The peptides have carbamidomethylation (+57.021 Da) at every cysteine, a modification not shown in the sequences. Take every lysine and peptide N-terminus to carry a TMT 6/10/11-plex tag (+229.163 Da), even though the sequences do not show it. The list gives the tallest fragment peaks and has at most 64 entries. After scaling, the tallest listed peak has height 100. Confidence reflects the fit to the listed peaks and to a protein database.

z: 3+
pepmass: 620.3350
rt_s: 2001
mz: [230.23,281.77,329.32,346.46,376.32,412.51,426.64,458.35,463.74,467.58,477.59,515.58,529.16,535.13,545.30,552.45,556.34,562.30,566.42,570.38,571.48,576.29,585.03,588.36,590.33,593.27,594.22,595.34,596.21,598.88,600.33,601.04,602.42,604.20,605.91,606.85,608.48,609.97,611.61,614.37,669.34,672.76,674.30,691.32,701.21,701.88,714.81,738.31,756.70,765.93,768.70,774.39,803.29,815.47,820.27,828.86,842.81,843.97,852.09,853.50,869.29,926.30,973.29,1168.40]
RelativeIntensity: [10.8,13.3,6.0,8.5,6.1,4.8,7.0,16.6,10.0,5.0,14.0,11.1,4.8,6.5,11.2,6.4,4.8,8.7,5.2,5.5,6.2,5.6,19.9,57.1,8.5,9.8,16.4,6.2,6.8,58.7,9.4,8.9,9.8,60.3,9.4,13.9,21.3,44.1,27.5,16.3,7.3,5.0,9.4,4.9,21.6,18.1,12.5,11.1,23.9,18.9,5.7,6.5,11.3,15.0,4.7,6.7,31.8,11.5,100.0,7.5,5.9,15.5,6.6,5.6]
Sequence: VEGPGSLGLEESGSRR - very strong, 99%
Modifications: only the fixed ones; Molecular formula: C74[13C]4H132N23[15N]O28; Calculated mass: 1857.9747 Da; Precursor mass error: +4.5 ppm; Matched intensity: 25%; Cleavages seen: 10 of 15; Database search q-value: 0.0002; Measured neutral mass: 1857.983 Da
Peak identities: 281.77 (y(5)++) | 329.32 (b(1)) | 346.46 (y(6)++) | 458.35 (b(2)) | 463.74 (b(8)++) | 467.58 (y(8)++) | 545.30 (y(5)-NH3) | 552.45 (y(10)++) | 562.30 (y(5)) | 585.03 (b(10)++) | 614.37 (prec-H2O+++) | 669.34 (b(5)) | 672.76 (y(13)++) | 674.30 (y(6)-NH3) | 691.32 (y(6)) | 701.21 (y(14)++) | 738.31 (b(6)-H2O) | 765.93 (y(15)++) | 820.27 (y(7)) | 842.81 (b(15)++)

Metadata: Source organism: Homo sapiens. Digestion: trypsin. Instrument: Orbitrap Fusion, CID. The fragment scans are low resolution (about ±0.5 m/z).